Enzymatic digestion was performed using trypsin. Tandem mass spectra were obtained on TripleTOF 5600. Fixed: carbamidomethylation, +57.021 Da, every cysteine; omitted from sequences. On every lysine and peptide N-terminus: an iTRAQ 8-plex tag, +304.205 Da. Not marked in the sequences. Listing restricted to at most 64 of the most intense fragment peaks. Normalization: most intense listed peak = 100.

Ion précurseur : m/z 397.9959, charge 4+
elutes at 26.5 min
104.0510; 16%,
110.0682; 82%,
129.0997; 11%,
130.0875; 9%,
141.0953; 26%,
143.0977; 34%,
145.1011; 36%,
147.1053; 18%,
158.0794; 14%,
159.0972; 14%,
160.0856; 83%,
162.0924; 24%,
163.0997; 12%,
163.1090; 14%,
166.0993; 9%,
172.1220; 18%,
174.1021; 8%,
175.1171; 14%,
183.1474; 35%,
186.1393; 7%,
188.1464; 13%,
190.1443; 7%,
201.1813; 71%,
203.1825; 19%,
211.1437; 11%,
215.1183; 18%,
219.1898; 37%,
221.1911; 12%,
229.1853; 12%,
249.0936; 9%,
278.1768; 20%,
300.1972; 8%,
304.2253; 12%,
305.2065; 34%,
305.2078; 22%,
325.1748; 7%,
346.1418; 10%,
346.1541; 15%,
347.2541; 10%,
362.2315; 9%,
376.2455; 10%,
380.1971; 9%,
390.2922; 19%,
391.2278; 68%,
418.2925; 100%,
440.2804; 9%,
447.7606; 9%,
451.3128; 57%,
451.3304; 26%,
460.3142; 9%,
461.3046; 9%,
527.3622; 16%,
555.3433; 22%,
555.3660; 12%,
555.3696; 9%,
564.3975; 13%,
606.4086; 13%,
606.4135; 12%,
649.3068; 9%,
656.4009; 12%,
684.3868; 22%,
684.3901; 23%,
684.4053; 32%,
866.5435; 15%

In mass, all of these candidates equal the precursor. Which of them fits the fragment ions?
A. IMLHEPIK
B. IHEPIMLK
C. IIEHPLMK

Final answer: B, IHEPIMLK. b and y ions with a match: 4 for A, 7 for B and 3 for C.

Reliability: 0.99
Peak annotations:
* 451.3128 = y1
* 564.3975 = y2
* 418.2925 = b1
* 555.3660 = b2
* 278.1768 = b2^2
* 684.4053 = b3
* 391.2278 = b4^2
* 447.7606 = b5^2
* 390.2922 = a1
* 527.3622 = a2
* 656.4009 = a3
* 104.0510 = imm M
* 110.0682 = imm H
* 305.2078 = intact tag